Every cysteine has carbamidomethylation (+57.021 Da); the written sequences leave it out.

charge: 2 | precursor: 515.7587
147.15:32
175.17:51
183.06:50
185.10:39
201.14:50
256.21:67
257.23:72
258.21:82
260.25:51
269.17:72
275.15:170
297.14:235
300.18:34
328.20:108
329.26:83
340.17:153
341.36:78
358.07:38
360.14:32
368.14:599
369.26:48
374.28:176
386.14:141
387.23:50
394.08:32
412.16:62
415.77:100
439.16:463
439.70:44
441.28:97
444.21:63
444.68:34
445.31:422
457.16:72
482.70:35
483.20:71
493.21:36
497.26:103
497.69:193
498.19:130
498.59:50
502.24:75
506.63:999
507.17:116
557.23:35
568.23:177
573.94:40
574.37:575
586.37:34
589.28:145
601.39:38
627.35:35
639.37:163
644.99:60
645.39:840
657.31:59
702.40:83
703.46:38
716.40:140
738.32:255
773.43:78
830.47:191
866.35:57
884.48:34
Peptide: EAGGAAEAVQK
Conf.: 0.99
Other candidates: none close
Modifications: none
Intensity explained: 72%
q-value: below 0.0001
Species: Prymnesium parvum
Peak annotations: 506.63 (precursor-H2O++) | 645.39 (y6+) | 368.14 (b5-H2O+) | 574.37 (y5+) | 439.16 (b6-H2O+) | 445.31 (y4+) | 738.32 (b9-H2O+) | 297.14 (b4-H2O+) | 830.47 (y9+) | 568.23 (b7-H2O+) | 374.28 (y3+) | 275.15 (y2+) | 639.37 (b8-H2O+) | 386.14 (b5+) | 716.40 (y7+) | 415.77 (y9++) | 258.21 (b3+ or y2-NH3+) | 773.43 (y8+) | 457.16 (b6+) | 257.23 (y2-H2O+) | 657.31 (b8+) | 866.35 (b10-H2O+) | 183.06 (b2-H2O+) | 201.14 (b2+) | 369.26 (b5-H2O+ isotope) | 627.35 (y6-H2O+) | 557.23 (y5-NH3+) | 586.37 (b7+) | 147.15 (y1+)

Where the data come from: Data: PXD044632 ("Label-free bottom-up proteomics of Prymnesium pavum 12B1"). Material from Prymnesium parvum was analysed. Sample details: strain: 12B1; material: lyophilized cell pellet; extract: tryptic peptides (urea/SDS lysate). Digest: trypsin. Spectra were recorded on Orbitrap Fusion using CID fragmentation. Expect fragment mass errors of up to 0.5 m/z.